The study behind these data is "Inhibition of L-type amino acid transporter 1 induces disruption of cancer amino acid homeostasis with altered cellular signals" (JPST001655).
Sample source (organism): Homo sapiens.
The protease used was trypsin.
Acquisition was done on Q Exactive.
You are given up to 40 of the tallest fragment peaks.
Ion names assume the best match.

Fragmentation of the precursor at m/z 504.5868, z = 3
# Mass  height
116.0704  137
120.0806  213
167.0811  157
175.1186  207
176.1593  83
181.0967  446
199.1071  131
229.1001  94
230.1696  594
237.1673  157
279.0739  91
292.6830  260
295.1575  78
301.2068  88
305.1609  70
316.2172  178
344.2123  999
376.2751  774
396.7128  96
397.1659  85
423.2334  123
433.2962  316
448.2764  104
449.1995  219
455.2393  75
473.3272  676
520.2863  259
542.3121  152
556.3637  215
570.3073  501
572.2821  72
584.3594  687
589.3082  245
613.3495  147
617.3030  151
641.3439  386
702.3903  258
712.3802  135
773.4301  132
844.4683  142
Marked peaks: y1 at 175.1186, y3 at 423.2334, y4 at 520.2863, b1 at 344.2123, b3 at 570.3073, b4 at 641.3439, b5 at 712.3802, y2-NH3 at 305.1609, y5-H3PO4 at 589.3082, y5-H3PO4^2 at 295.1575, y6-H3PO4 at 702.3903, y7-H3PO4 at 773.4301, y8-H3PO4 at 844.4683, a1 at 316.2172, a3 at 542.3121, a4 at 613.3495, internal PT-H2O at 181.0967, internal PT at 199.1071, imm F at 120.0806, cleaved tag at 230.1696
Suggested sequence: [TMT6plex]-NPEAALS[Phospho]PTFR
Estimated confidence: 99%
Monoisotopic mass: 1510.7384 Da | Mass error: +0.1 ppm | Share of listed intensity explained: 54% | Backbone bonds with an ion: 7 of 10 | Order not fixed by the main ion series: P2-E3, L6-S7, T9-F10